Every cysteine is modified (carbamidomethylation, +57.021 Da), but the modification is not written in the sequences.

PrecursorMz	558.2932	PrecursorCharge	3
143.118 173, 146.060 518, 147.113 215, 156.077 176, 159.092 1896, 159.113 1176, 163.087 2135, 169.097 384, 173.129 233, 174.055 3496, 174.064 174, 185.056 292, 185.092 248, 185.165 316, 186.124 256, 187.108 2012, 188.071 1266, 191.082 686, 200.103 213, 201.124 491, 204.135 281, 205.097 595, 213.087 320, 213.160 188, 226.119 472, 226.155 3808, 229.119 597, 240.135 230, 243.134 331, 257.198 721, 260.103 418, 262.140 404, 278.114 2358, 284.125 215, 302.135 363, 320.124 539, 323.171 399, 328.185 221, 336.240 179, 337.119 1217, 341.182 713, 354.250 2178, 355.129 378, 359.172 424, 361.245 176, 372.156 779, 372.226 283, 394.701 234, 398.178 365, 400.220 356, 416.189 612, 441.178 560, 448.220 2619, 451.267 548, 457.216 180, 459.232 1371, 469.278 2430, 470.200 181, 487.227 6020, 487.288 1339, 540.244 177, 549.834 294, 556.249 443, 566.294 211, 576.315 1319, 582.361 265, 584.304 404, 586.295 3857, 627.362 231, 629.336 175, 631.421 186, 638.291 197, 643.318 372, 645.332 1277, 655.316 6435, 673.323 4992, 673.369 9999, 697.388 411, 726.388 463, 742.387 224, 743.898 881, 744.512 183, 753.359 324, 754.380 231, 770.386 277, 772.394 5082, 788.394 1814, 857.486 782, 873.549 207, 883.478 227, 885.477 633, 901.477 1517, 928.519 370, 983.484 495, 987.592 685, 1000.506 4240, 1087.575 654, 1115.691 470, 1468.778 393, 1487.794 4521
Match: RDGSAVSVIDPKKDW
Probability correct: 99%
Modified residues: none
Theoretical neutral mass: 1671.8580 Da
Error: -0.2 ppm
Matched intensity: 69%
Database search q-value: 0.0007
Stretches of unproven order: R1-S4
Identified fragments: 205.097 is y1; 320.124 is y2; 448.220 is y3; 576.315 is y4; 673.369 is y5; 788.394 is y6; 394.701 is y6 2+; 901.477 is y7; 1087.575 is y9; 416.189 is b4; 487.227 is b5; 586.295 is b6; 673.323 is b7; 772.394 is b8; 885.477 is b9; 1000.506 is b10; 1468.778 is b14; 328.185 is y5-H2O 2+; 770.386 is y6-H2O; 156.077 is b3-H2O 2+; 398.178 is b4-H2O; 470.200 is b5-NH3; 655.316 is b7-H2O; 754.380 is b8-H2O; 983.484 is b10-NH3; 459.232 is a5; 645.332 is a7; 857.486 is a9; 159.113 is int. VS-CO; 169.097 is int. VS-H2O; 185.092 is int. DP-CO; 185.165 is int. VI-CO; 187.108 is int. VS; 201.124 is int. ID-CO; 213.087 is int. DP; 213.160 is int. VI; 226.155 is int. PK; 229.119 is int. ID; 257.198 is int. KK; 341.182 is int. DPK; 354.250 is int. PKK; 372.226 is int. KKD; 469.278 is int. DPKK; 159.092 is Imm-W

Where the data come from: The sample analysed here came from Caenorhabditis elegans. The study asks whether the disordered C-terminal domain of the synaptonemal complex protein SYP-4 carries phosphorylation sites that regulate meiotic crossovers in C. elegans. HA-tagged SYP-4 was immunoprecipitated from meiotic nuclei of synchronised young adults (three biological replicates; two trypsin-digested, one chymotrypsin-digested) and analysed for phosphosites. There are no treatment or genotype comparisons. Meiotic nuclei isolated from young adults; anti-HA immunoprecipitation of SYP-4::HA, SDS-PAGE, in-gel trypsin or chymotrypsin digestion; nanoLC C18 (HSS T3) coupled to Orbitrap Fusion Lumos, positive mode, data-dependent MS/MS; Mascot search with phospho (STY). Sample details: strain: syp-4::ha(ie29); gfp::cosa-1(meIs8); genotype: HA-tagged SYP-4, GFP-tagged COSA-1; material: meiotic nuclei from germline; time: young adult (48 hours after L1); medium: peptone-enriched nematode growth medium with E. coli OP50; treatment: bait: anti-HA antibody (SYP-4::HA); extract: anti-HA immunoprecipitation, in-gel digestion. Digestion protease: chymotrypsin.